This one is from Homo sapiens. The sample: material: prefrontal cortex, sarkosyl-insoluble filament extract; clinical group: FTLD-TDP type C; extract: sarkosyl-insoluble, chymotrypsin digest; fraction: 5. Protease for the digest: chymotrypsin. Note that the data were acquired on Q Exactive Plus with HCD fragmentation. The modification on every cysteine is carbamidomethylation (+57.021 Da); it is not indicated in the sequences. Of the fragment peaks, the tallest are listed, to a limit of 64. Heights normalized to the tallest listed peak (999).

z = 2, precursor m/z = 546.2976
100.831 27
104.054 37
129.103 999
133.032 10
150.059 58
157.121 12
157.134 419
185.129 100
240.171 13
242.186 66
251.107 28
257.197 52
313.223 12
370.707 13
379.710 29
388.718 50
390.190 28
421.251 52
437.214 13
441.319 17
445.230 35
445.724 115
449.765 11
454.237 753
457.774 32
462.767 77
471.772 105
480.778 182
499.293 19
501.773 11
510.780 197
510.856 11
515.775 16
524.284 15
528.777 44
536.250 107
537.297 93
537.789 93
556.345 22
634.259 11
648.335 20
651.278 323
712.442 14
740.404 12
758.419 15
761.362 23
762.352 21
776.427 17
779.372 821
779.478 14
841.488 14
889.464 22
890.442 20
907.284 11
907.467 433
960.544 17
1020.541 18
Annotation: 150.059 y1 | 251.107 y2 | 536.250 y4 | 651.278 y5 | 779.372 y6 | 390.190 y6++ | 907.467 y7 | 454.237 y7++ | 510.780 y8++ | 185.129 b2 | 313.223 b3 | 441.319 b4 | 556.345 b5 | 712.442 b6 | 841.488 b7 | 421.251 b7++ | 471.772 b8++ | 761.362 y6-H2O | 762.352 y6-NH3 | 889.464 y7-H2O | 890.442 y7-NH3 | 445.230 y7-H2O++ | 445.724 y7-NH3++ | 501.773 y8-H2O++ | 462.767 b8-H2O++ | 157.134 a2 | 537.297 precursor-H2O++ | 537.789 precursor-NH3++ | 242.186 int. LK | 257.197 int. KK | 104.054 imm. M
Interpretation: ALKKDRETM (99%)
Modifications: none | Formula: C45H82N14O15S | Theoretical neutral mass: 1090.5805 Da | Mass error: +0.2 ppm | Intensity explained: 72% | Bonds covered: 8 of 8 | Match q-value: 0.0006 | Measured neutral mass: 1090.581 Da | Peptide ends: one end was not made by the enzyme | Residues the ladder does not order: none